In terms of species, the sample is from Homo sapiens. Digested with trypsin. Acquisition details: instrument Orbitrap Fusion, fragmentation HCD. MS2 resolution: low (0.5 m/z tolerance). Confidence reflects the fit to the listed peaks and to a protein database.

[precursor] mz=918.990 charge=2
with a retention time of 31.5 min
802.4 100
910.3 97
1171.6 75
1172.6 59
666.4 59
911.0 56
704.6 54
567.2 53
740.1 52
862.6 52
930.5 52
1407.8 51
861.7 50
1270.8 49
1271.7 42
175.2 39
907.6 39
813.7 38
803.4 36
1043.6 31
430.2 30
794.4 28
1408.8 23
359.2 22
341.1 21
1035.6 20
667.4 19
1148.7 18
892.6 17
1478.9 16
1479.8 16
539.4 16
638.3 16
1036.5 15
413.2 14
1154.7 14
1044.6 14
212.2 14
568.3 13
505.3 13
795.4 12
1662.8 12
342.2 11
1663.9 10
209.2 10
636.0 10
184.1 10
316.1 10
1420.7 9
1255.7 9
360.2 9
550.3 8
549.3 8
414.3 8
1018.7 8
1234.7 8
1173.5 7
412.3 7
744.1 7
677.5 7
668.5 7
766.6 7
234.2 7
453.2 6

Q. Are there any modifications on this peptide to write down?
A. No modification to report.

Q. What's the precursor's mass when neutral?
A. The neutral mass is 1835.965 Da, from (m/z − 1.00728) × 2.

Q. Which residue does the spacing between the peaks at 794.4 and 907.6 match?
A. The interval measures 113.2 and matches leucine or isoleucine (L/I), residue mass 113.1.

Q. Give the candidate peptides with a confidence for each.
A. NPFAHVQLKPTVTNDR (prob. 99%)

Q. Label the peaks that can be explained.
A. 175.2 = y1; 184.1 = a2; 212.2 = b2; 341.1 = b3-H2O; 359.2 = b3; 412.3 = b4-H2O; 413.2 = b4-NH3; 430.2 = b4; 505.3 = y4; 539.4 = a5; 549.3 = b5-H2O; 550.3 = b5-NH3; 567.2 = b5; 568.3 = b5 isotope; 636.0 = y11++; 638.3 = a6; 666.4 = b6; 667.4 = b6 isotope; 704.6 = y12++; 740.1 = y13++; 766.6 = a7; 794.4 = b7; 795.4 = b7 isotope; 802.4 = y7; 803.4 = y7 isotope; 813.7 = y14++; 907.6 = b8; 910.3 = precursor-H2O++; 911.0 = precursor-NH3++; 930.5 = y8; 1018.7 = b9-NH3; 1035.6 = b9; 1036.5 = b9 isotope; 1043.6 = y9; 1044.6 = y9 isotope; 1154.7 = y10-NH3; 1171.6 = y10; 1172.6 = y10 isotope; 1270.8 = y11; 1271.7 = y11 isotope; 1407.8 = y12; 1408.8 = y12 isotope; 1478.9 = y13; 1479.8 = y13 isotope; 1662.8 = b15; 1663.9 = b15 isotope

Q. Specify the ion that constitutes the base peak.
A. You are looking at y7 at m/z 802.4, which corresponds to the last 7 residues (PTVTNDR), charge 1+.